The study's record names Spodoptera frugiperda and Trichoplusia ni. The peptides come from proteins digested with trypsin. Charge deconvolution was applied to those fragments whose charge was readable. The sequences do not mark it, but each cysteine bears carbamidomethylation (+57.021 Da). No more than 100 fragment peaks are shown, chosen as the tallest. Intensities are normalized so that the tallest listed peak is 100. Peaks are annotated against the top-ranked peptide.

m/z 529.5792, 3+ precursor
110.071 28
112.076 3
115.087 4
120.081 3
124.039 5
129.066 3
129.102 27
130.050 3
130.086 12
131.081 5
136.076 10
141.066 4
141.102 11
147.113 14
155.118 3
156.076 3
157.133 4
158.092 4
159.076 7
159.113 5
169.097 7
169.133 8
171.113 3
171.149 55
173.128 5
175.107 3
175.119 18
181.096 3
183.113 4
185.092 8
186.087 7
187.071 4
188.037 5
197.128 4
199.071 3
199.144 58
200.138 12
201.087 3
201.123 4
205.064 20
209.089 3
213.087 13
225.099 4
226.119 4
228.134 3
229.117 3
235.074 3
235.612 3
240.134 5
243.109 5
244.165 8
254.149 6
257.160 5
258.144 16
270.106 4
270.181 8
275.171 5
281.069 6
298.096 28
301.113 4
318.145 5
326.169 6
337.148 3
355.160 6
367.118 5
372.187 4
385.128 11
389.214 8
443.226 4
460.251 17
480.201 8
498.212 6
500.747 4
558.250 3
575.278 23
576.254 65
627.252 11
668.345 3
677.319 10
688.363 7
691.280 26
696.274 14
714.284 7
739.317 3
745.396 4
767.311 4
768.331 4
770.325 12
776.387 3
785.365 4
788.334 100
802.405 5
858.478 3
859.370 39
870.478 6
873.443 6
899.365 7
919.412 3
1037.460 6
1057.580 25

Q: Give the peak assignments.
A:
110.07 → immonium H
129.10 → y1-H2O
130.09 → y1-NH3
147.11 → y1
257.16 → y2-H2O
258.14 → y2-NH3
275.17 → y2
298.10 → b2
301.11 → int(DAN)
367.12 → b3-H2O
372.19 → y3-NH3
385.13 → b3
389.21 → y3
443.23 → y4-NH3
460.25 → y4
480.20 → b4-H2O
498.21 → b4
558.25 → y5-NH3
575.28 → y5
627.25 → b5
688.36 → y6
696.27 → b6-H2O
714.28 → b6
767.31 → b7-H2O
802.41 → y7
873.44 → y8
899.37 → b8

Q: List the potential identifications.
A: CHSLESANIDANQK
Estimated probability: 99%

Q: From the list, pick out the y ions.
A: y1, y2, y3, y4, y5, y6, y7 and y8.

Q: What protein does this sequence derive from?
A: Kinesin-like protein (LOC118266680, A0A9R0EI14, Spodoptera frugiperda), residues 615 to 628 (not unique: other genes encoding it, 2).

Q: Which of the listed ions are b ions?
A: b2, b3, b4, b5, b6 and b8.